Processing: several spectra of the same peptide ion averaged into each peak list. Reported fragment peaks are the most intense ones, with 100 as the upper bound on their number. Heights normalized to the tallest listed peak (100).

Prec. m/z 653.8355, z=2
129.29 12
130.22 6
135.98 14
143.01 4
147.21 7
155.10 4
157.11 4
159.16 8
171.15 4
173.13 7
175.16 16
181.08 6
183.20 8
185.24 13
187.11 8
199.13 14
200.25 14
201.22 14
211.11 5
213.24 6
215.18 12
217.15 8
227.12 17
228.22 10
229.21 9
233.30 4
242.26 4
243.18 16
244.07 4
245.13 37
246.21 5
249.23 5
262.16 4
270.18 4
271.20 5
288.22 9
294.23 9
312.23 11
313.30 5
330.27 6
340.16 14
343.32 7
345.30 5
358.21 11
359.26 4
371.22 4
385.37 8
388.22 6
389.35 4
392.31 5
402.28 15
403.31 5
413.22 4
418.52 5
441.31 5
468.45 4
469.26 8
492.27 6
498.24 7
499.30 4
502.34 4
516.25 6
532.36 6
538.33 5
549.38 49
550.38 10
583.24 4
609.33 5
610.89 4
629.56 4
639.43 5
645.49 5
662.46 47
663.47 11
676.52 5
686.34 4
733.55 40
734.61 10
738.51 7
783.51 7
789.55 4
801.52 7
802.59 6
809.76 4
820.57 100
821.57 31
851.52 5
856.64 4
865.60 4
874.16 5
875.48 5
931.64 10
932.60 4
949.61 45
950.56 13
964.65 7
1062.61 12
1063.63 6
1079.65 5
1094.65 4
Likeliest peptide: EDLESAIFNLR, 0.99
Share of listed intensity explained: 53%
Stretches of unproven order: E1-D2
Fragment ions:
175.16 → y1
288.22 → y2
402.28 → y3
549.38 → y4
662.46 → y5
733.55 → y6
820.57 → y7
949.61 → y8
1062.61 → y9
245.13 → b2
358.21 → b3
271.20 → y2-NH3
931.64 → y8-H2O
227.12 → b2-H2O
340.16 → b3-H2O
469.26 → b4-H2O
217.15 → a2
330.27 → a3
403.31 → y3 M+1
550.38 → y4 M+1
663.47 → y5 M+1
734.61 → y6 M+1
821.57 → y7 M+1
950.56 → y8 M+1
1063.63 → y9 M+1

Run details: Derived from Zea mays. Fragmented using HCD. The fragment scans are low resolution (about ±0.5 m/z).